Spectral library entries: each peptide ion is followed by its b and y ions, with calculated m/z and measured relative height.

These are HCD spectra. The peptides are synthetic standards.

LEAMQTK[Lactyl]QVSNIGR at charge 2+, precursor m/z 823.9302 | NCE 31
175.119 247 y1
232.140 523 y2
243.134 964 b2
314.171 999 b3
345.224 113 y3
445.212 96 b4
459.267 244 y4
487.275 36 y8(2+)
537.799 15 y9(2+)
546.299 749 y5
551.284 2 b9(2+)
573.270 61 b5
601.828 20 y10(2+)
645.368 355 y6
667.348 28 y11(2+)
674.318 37 b6
708.364 3 b12(2+)
773.426 657 y7
973.543 464 y8
1002.492 71 b8
1074.590 956 y9
1101.561 69 b9
1188.593 4 b10
1202.649 495 y10
1333.689 159 y11
1404.726 127 y12
1415.720 26 b12
1533.769 6 y13

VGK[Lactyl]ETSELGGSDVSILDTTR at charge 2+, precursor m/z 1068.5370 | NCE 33
157.097 12 b2
175.119 104 y1
276.167 36 y2
357.213 373 b3
377.214 329 y3
486.256 126 b4
492.241 184 y4
587.304 34 b5
605.325 194 y5
674.336 18 b6
718.409 73 y6
775.389 7 y15(2+)
803.378 39 b7
805.441 238 y7
880.433 8 b17(2+)
904.510 242 y8
916.462 25 b8
973.484 13 b9
1019.537 104 y9
1106.569 124 y10
1163.590 293 y11
1220.612 999 y12
1232.564 16 b12
1333.696 508 y13
1418.665 21 b14
1462.738 160 y14
1531.749 23 b15
1549.770 234 y15
1650.818 183 y16
1779.861 78 y17

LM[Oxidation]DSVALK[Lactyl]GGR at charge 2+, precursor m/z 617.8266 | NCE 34
175.119 118 y1
232.140 33 y2
261.127 188 b2
289.162 232 y3
376.154 114 b3
463.186 61 b4
489.278 240 y4
561.285 17 y10(2+)
602.362 274 y5
633.291 14 b6
673.399 686 y6
772.468 255 y7
859.500 358 y8
946.491 11 b8
974.527 999 y9
1121.562 42 y10

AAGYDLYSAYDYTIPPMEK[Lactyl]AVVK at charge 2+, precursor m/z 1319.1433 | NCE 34
143.081 24 b2
147.113 21 y1
200.103 25 b3
345.250 14 y3
363.166 20 b4
416.287 27 y4
478.193 49 b5
591.277 47 b6
616.403 58 y5
745.445 37 y6
754.341 25 b7
841.373 24 b8
912.410 30 b9
942.477 36 y16(2+)
973.539 71 y8
1070.591 999 y9
1183.676 63 y10
1284.723 30 y11
1447.786 26 y12
1562.813 24 y13
1725.877 19 y14

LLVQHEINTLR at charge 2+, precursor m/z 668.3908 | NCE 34
175.119 216 y1
227.175 664 b2
288.203 42 y2
326.244 97 b3
389.251 56 y3
441.743 440 y7(2+)
454.302 24 b4
503.294 163 y4
505.773 47 y8(2+)
555.307 258 y9(2+)
591.361 41 b5
611.849 112 y10(2+)
616.378 346 y5
720.404 62 b6
745.420 579 y6
833.488 26 b7
882.479 999 y7
1010.538 541 y8
1048.579 10 b9
1109.606 355 y9
1222.690 25 y10

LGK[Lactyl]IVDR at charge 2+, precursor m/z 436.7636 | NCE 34
171.113 95 b2
175.119 999 y1
290.146 81 y2
371.229 268 b3
389.214 304 y3
502.298 456 y4
698.408 50 b6
702.414 210 y5
759.436 658 y6